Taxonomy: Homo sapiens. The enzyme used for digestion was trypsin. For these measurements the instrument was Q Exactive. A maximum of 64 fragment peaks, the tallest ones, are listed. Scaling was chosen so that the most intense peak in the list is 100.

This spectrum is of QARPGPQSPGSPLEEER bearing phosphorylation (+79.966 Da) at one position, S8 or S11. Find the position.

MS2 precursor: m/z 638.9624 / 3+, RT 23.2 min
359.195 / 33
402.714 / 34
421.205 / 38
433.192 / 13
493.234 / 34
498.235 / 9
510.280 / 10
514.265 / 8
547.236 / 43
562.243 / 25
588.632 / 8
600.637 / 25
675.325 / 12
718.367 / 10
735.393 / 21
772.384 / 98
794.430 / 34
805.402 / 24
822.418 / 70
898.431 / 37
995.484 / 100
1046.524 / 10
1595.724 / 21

It is on S11, making the peptide QARPGPQSPGS[+79.9663]PLEEER. What is seen for y9^2 at 547.236 and b8 at 822.418 fits S11 and does not fit S8.

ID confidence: 99%
Peaks accounted for:
y4 562.243
y5 675.325
y6 772.384
y9^2 547.236
b5 510.280
b7 735.393
b8 822.418
y7-H3PO4^2 421.205
y8-H3PO4 898.431
y9-H3PO4 995.484
y9-H3PO4^2 498.235
b7-NH3 718.367
b7-H2O^2 359.195
b8-NH3 805.402
b8-H2O^2 402.714
a8 794.430